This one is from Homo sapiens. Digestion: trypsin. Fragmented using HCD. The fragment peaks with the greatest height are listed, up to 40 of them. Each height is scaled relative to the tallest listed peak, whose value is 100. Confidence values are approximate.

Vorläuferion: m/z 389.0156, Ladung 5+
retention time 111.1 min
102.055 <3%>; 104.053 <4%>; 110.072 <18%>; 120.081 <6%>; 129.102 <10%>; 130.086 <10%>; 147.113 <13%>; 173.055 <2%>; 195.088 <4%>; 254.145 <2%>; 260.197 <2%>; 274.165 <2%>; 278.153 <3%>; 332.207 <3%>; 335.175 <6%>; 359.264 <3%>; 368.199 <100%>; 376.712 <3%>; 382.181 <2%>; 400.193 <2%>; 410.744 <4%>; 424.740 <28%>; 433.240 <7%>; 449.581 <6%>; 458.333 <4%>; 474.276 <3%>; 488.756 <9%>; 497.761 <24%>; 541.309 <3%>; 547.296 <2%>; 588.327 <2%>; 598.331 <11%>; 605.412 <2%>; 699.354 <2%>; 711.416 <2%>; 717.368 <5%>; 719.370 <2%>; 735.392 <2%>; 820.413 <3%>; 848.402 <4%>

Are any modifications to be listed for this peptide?
No modifications to list.

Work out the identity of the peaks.
  147.113 y1 +K
  278.153 y2 +M
  335.175 y3 +G
  433.240 y7++
  497.761 y8++ +E
  547.296 y9++ +V
  195.088 b2 +HG
  254.145 b5++ +VGR
  735.392 b7 +ID
  368.199 b7++
  424.740 b8++ +I
  474.276 b9++ +V
  449.581 b12+++ +ENR
  129.102 y1-H2O
  130.086 y1-NH3
  488.756 y8-H2O++
  382.181 internal ENR-H2O
  400.193 internal ENR
  102.055 immonium E
  104.053 immonium M
  110.072 immonium H
  120.081 immonium F

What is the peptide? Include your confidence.
1. HGVGRIDIVENRFIGMK (confidence 99%)

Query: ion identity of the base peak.
The ion b7++ gives the peak at m/z 368.199; it corresponds to the first 7 residues (HGVGRID), charge 2+.

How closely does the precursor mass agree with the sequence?
With a calculated m/z of 389.0156, the error comes to +0.1 ppm.

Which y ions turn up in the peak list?
y1, y2, y3, y7, y8 and y9.

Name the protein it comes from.
Argininosuccinate synthase (ASS1, P00966), residues 261 to 277.